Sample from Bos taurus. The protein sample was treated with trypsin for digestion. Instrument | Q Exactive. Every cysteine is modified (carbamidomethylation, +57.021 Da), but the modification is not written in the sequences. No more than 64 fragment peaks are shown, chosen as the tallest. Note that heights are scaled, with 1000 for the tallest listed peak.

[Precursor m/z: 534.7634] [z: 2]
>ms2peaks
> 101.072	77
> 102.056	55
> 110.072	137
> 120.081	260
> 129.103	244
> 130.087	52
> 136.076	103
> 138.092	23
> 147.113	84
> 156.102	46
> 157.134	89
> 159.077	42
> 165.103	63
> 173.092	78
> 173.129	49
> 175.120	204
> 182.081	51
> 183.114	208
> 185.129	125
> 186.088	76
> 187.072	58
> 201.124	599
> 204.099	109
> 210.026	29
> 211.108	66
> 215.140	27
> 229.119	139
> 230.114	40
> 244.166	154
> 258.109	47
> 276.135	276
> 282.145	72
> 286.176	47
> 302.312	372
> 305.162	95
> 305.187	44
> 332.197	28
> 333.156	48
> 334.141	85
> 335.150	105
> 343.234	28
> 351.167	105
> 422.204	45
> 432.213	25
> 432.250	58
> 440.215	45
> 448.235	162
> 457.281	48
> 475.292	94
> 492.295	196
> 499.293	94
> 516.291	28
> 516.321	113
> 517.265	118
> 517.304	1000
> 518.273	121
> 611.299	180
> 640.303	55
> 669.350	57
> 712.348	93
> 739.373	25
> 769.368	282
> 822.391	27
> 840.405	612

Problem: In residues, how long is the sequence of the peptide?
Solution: It contains 9 residues.

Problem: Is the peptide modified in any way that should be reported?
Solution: No, nothing to report.

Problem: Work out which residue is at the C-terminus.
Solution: Arginine [R].

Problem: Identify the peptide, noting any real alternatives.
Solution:
1) EVAGTYLCR - confident

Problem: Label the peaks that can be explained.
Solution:
mz,ion
102.056,a1
136.076,immonium Y
175.120,y1
201.124,a2
211.108,b2-H2O
229.119,b2
230.114,internal-AGT
282.145,b3-H2O
335.150,y2
440.215,b5-H2O
448.235,y3
611.299,y4
712.348,y5
769.368,y6
822.391,y7-H2O
840.405,y7

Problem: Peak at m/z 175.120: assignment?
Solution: m/z 175.120 is y1: the last residue (R), charge 1+.

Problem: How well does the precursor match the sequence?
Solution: Expected m/z 534.7608; deviation +4.9 ppm.

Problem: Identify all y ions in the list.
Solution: y1, y2, y3, y4, y5, y6 and y7.